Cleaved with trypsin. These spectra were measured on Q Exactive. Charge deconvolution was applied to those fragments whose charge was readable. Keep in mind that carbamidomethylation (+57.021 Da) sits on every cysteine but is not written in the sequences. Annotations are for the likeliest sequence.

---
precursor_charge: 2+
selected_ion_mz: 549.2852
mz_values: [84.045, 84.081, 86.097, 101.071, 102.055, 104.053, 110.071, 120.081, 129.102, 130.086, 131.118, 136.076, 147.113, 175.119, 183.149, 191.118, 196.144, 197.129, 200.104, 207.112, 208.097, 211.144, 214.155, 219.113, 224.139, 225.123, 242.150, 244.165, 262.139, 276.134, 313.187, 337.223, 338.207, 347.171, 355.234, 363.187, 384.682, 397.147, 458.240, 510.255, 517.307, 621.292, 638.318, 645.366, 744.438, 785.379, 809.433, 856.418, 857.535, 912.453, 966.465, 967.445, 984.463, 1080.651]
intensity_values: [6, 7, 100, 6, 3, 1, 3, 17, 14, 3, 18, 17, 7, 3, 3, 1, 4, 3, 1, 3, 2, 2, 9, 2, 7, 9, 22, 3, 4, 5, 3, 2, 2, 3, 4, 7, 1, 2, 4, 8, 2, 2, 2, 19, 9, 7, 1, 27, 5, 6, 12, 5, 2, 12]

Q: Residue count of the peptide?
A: 9 residues in total.

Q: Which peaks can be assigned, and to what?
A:
86.097 immonium L/I
856.418 y7
242.150 b2
120.081 immonium F
129.102 y1-H2O
966.465 y8-H2O
225.123 b2-NH3
214.155 a2
510.255 y4
84.081 immonium K-NH3
785.379 y6
363.187 y3
224.139 b2-H2O
147.113 y1
101.071 immonium Q
84.045 immonium Q-NH3
276.134 int. FQ
967.445 y8-NH3
262.139 y2
347.171 int. QAF
130.086 y1-NH3
313.187 b3
638.318 y5
219.113 int. AF
621.292 y5-NH3
191.118 int. AF-CO
384.682 y6-NH3 2+
200.104 int. QA

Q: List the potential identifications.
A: IQAFQFTDK
Estimated probability: 99%

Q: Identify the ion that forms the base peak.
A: Assignment for m/z 86.097: immonium L/I, i.e. the immonium ion of leucine or isoleucine.